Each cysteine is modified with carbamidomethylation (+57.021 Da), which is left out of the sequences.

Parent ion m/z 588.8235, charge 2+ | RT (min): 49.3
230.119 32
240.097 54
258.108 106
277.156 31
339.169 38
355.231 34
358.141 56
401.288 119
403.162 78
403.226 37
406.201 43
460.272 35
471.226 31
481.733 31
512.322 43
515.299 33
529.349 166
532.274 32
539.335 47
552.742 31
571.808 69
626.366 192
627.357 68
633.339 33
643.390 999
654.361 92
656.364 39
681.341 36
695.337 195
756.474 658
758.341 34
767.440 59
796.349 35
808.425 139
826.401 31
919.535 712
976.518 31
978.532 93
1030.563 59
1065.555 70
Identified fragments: b2-H2O at 240.097, b2 at 258.108, YI internal at 277.156, y3 at 401.288, b3-H2O at 403.162, y7^2+ at 460.272, y4-NH3 at 512.322, y4 at 529.349, y5-NH3 at 626.366, y5 at 643.390, y6 at 756.474, b6-H2O at 758.341, y7 at 919.535, y8-NH3 at 1030.563
Possible peptides:
* EQYINQLLR (firm, 99%)
Mods: none | Elemental formula: C52H85N15O16 | Theoretical neutral mass: 1175.6299 Da | Mass error: +2.2 ppm | Cleavages seen: 5 of 8 | Observed mass: 1175.632 Da | Order not shown by the fragments: E1-Q2, L7-R9

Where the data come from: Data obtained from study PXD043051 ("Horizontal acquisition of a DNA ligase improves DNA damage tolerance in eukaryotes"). In terms of species, the sample is from Adineta vaga. Sample conditions: material: whole animal soluble protein extract. Proteins were cut into peptides with trypsin. The peptides were measured on timsTOF Pro.